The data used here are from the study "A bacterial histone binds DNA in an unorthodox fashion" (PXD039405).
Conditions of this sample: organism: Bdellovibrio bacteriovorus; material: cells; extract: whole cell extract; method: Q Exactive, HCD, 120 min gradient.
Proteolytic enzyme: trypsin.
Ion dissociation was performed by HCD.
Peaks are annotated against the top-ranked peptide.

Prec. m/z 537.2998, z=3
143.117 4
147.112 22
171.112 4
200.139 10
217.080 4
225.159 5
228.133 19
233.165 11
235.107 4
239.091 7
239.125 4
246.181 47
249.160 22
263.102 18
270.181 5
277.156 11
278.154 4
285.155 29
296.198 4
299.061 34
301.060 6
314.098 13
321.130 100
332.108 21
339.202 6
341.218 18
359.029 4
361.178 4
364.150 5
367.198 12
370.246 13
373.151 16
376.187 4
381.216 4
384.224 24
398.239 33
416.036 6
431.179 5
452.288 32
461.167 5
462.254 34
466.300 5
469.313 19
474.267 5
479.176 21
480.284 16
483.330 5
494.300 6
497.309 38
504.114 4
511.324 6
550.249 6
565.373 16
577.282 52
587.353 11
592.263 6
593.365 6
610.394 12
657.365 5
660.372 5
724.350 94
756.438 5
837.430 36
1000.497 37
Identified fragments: 147.11 y1+ +K; 246.18 y2+ +V; 462.25 y4+ +TD; 577.28 y5+ +D; 724.35 y6+ +F; 837.43 y7+ +L; 1000.50 y8+ +Y; 270.18 b3+ +VGL; 384.22 b4+ +N; 497.31 b5+ +L; 610.39 b6+ +I; 367.20 b4-NH3+; 480.28 b5-NH3+; 593.37 b6-NH3+; 469.31 a5+; 143.12 int(GL-CO); 171.11 int(GL); 200.14 int(LN-CO); 217.08 int(DT); 228.13 int(LN); 235.11 int(FD-CO); 249.16 int(IY-CO); 263.10 int(FD); 277.16 int(IY); 285.16 int(GLN); 314.10 int(DTD-H2O); 332.11 int(DTD); 341.22 int(LNL); 364.15 int(FDT); 376.19 int(LFD); 398.24 int(GLNL); 431.18 int(DTDV); 479.18 int(FDTD)
First choice: VGLNLIYLFDTDVK
Chance of being right: 99%
PTMs: none
Chemical formula: C76H120N16O22
Calculated mass: 1608.8763 Da
Precursor mass error: +0.8 ppm
Share of listed intensity explained: 67%
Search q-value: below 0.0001
From protein: Uncharacterized protein (Bd1797, Q6MM47)
Protein positions: 356-369
Protein's organism: Bdellovibrio bacteriovorus
Observed mass: 1608.878 Da
Order taken from the database: V1-L3, T11-D12